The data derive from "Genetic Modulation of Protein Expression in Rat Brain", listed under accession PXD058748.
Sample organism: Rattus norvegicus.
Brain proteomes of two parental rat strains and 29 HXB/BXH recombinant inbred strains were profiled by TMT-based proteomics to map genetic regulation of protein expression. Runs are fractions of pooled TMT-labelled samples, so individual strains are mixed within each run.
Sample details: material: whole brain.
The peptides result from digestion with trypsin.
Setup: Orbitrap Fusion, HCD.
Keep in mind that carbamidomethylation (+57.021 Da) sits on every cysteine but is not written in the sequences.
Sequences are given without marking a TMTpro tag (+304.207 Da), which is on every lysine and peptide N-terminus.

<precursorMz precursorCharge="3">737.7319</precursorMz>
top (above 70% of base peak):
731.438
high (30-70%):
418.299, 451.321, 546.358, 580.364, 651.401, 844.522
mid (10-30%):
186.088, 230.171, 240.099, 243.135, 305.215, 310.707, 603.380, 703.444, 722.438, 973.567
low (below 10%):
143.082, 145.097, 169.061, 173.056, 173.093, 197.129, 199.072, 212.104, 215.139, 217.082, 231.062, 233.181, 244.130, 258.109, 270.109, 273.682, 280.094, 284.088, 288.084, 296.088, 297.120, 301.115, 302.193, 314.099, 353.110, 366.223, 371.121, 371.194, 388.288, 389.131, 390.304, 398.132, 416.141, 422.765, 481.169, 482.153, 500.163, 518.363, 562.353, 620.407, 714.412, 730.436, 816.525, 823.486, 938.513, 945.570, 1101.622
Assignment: LQGQLEQGDDTAAEK
ID confidence: firm, 99%
Chemical formula: C81[13C]14H157N21[15N]4O34
Calculated monoisotopic mass: 2210.1676 Da
Matched intensity: 83%
Backbone bonds with an ion: 13 of 14
Observed mass: 2210.174 Da
Residues whose order the peaks leave open: G8-D9
Ion assignments:
451.321	y1
580.364	y2
651.401	y3
722.438	y4
823.486	y5
938.513	y6
418.299	b1
546.358	b2
603.380	b3
731.438	b4
844.522	b5
973.567	b6
1101.622	b7
562.353	y2-H2O
714.412	b4-NH3
390.304	a1
518.363	a2
703.444	a4
816.525	a5
945.570	a6
143.082	int AA
145.097	int TA-CO
173.056	int GD
173.093	int TA
186.088	int QG
199.072	int DT-H2O
215.139	int LE-CO
217.082	int DT
231.062	int DD
240.099	int EQ-H2O
243.135	int LE
244.130	int TAA
258.109	int EQ
288.084	int GDD
301.115	int QGD
371.194	int QLE
389.131	int GDDT
416.141	int QGDD
305.215	intact tag